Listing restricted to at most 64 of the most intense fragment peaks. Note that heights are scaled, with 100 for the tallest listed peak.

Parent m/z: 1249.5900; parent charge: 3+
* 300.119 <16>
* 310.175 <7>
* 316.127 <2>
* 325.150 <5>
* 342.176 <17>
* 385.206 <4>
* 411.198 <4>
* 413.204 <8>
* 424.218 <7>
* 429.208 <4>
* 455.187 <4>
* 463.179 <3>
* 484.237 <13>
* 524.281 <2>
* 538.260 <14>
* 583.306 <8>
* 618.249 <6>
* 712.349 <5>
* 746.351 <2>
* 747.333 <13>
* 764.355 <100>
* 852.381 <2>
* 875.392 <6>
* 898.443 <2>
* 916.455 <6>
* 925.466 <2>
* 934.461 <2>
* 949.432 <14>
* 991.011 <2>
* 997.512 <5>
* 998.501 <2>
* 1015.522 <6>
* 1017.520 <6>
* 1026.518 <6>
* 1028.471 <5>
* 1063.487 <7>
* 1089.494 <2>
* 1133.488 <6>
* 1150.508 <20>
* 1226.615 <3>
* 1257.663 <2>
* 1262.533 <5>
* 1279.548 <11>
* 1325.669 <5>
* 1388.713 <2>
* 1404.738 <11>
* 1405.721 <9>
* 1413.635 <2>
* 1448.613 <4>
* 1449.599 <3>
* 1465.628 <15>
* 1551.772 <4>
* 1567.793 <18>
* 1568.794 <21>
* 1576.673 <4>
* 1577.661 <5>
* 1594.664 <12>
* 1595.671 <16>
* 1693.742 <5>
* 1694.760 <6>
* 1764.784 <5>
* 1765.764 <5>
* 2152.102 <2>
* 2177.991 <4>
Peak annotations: 300.12 (internal PSD) | 310.18 (y2+) | 316.13 (internal EW) | 325.15 (y5-H2O++) | 413.20 (internal PSDI) | 424.22 (y3+) | 455.19 (b4-NH3+) | 463.18 (internal YPSD) | 538.26 (y4+) | 618.25 (internal PENNY) | 746.35 (y6-H2O+) | 747.33 (y6-NH3+) | 764.36 (y6+) | 875.39 (y7-NH3+) | 949.43 (y8+) | 1133.49 (y10-NH3+) | 1150.51 (y10+) | 1226.62 (b11-NH3+) | 1262.53 (y11-NH3+) | 1279.55 (y11+) | 1448.61 (y12-NH3+) | 1465.63 (y12+) | 1576.67 (y13-H2O+) | 1594.66 (y13+) | 1595.67 (y13+ M+1) | 1693.74 (y14+) | 1694.76 (y14+ M+1)
Sequence: (carb)-NQVSLTC(cam)LVKGFYPSDISVEWESNGQPENNYK with an M+1 precursor (prob. 70%); (carb)-N(deam)QVSLTC(cam)LVKGFYPSDISVEWESNGQPENNYK (prob. 10%); (carb)-NQ(deam)VSLTC(cam)LVKGFYPSDISVEWESNGQPENNYK (prob. 10%)
Protein match: Immunoglobulin heavy constant gamma 2 (IGHG2, P01859)
Location: 240-271
Precursor neutral mass: 3745.748 Da (M+1 peak)

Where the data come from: The sample material stems from Homo sapiens. Experimental condition: material: serum antibodies; extract: desmoglein affinity column unbound fraction; method: LC-MS/MS, Q Exactive Plus. Protease: trypsin. Which fragmentation method? HCD.